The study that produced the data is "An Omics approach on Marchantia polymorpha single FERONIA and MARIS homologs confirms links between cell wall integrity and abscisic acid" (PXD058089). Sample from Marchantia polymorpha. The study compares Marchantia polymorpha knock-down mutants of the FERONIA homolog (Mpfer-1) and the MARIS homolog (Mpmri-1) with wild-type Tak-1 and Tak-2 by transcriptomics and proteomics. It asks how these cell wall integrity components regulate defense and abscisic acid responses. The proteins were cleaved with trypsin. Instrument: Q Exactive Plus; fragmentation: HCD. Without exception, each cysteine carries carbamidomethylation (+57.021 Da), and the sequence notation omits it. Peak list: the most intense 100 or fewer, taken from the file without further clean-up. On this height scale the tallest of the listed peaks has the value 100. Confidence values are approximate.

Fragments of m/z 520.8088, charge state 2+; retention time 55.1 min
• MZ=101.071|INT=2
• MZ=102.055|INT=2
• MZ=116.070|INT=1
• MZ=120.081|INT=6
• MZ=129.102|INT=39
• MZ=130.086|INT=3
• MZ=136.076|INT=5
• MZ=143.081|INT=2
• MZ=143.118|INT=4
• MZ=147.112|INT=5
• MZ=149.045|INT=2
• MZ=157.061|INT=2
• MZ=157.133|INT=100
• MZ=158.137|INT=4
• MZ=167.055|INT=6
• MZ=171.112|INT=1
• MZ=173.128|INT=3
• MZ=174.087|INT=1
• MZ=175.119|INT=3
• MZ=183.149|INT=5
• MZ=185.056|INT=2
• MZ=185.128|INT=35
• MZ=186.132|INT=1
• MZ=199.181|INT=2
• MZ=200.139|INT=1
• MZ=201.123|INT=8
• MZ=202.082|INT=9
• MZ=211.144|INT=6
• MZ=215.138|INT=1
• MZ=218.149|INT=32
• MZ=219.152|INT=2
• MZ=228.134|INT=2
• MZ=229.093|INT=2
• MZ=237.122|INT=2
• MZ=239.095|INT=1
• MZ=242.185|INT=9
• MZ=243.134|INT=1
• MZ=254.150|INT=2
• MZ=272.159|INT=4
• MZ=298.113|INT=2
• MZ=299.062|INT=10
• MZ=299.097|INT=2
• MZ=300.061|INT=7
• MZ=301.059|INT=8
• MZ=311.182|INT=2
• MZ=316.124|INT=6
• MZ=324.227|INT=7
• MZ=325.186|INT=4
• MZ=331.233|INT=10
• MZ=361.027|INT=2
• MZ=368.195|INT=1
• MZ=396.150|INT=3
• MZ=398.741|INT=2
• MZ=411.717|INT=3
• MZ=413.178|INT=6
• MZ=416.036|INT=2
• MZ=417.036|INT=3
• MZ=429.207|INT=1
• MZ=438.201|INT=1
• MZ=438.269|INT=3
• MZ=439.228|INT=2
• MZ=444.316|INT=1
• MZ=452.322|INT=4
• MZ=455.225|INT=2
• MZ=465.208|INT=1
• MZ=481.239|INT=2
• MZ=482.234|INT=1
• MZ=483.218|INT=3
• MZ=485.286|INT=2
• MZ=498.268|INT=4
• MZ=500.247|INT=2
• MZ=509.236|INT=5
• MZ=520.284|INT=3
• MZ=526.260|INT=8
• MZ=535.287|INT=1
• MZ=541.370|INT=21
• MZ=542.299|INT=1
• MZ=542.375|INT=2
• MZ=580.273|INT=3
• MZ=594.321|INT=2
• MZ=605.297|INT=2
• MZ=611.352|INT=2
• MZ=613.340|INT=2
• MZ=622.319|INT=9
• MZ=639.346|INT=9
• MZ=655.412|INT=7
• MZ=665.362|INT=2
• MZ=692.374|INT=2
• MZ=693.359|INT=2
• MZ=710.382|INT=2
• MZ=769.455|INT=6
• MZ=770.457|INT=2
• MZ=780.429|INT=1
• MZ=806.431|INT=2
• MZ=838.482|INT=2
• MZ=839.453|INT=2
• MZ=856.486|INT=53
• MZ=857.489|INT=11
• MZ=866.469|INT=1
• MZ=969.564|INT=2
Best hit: ALSNNPILKA (confident, 99%)
Formula: C46H81N13O14
Monoisotopic mass: 1039.6026 Da
Error: +0.4 ppm
Explained intensity: 66%
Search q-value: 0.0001
Order not fixed by the main ion series: K9-A10
Marked peaks: 157.133 = a2, 856.486 = y8, 185.128 = b2, 218.149 = y2, 541.370 = y5, 857.489 = y8 M+1, 331.233 = y3, 202.082 = internal SN, 242.185 = internal LK, 201.123 = y2-NH3, 324.227 = internal PIL, 655.412 = y6, 769.455 = y7, 316.124 = internal SNN, 211.144 = internal PI, 413.178 = internal SNNP, 183.149 = internal PI-CO, 325.186 = internal NPI, 158.137 = a2 M+1, 272.159 = b3, 452.322 = internal PILK, 483.218 = b5-NH3, 438.269 = internal NPIL, 580.273 = b6-NH3, 839.453 = y8-NH3, 542.375 = y5 M+1, 500.247 = b5, 439.228 = internal NNPI, 806.431 = b8-NH3, 692.374 = b7-H2O, 229.093 = internal NN, 693.359 = b7-NH3, 710.382 = b7, 485.286 = y9^2, 969.564 = y9, 838.482 = y8-H2O, 254.150 = b3-H2O, 298.113 = internal SNN-H2O, 770.457 = y7 M+1, 219.152 = y2 M+1, 200.139 = y2-H2O, 429.207 = internal LSNN, 186.132 = b2 M+1, 482.234 = b5-H2O, 368.195 = b4-H2O, 174.087 = internal SN-CO, 444.316 = y4